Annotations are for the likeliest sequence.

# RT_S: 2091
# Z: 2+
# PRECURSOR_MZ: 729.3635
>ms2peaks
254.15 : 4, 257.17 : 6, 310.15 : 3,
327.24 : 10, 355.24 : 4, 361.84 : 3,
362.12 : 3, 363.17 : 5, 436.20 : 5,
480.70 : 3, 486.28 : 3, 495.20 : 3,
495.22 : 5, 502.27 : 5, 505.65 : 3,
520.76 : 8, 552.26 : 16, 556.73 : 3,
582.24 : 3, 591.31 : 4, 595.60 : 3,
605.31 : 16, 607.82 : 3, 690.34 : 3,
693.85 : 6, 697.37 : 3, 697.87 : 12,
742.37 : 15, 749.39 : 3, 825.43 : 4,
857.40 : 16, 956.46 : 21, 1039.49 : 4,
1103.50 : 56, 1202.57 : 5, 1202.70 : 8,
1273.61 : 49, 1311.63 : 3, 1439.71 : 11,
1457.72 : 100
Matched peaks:
- 327.24: a4
- 355.24: b4
- 363.17: y6-NH3^2
- 495.22: internal DHLE
- 502.27: b5
- 552.26: y9^2
- 605.31: y5
- 693.85: y12^2
- 697.37: precursor-CH4SO^2
- 742.37: y6
- 857.40: y7
- 956.46: y8
- 1103.50: y9
- 1202.57: y10
- 1273.61: y11
- 1311.63: b12
- 1457.72: precursor
First choice: ALAVM(+15.99)VDHLESEK
Confidence: 0.99
Calculated mass: 1456.7232 Da
Precursor error: -7.4 ppm
Cleavages seen: 9 of 12
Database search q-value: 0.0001
From protein: Cytoskeleton-associated protein 5 (CKAP5, A0AAA9T894)
Location: 1223-1235
Organism: Bos taurus
Residues the ladder does not order: L9-E12

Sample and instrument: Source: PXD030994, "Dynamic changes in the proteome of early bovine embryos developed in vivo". The sample was obtained from Bos taurus. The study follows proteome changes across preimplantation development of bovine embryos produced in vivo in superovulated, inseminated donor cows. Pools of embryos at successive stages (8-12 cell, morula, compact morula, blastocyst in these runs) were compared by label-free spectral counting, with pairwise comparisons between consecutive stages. Digested with trypsin. Analysis was carried out on timsTOF Pro.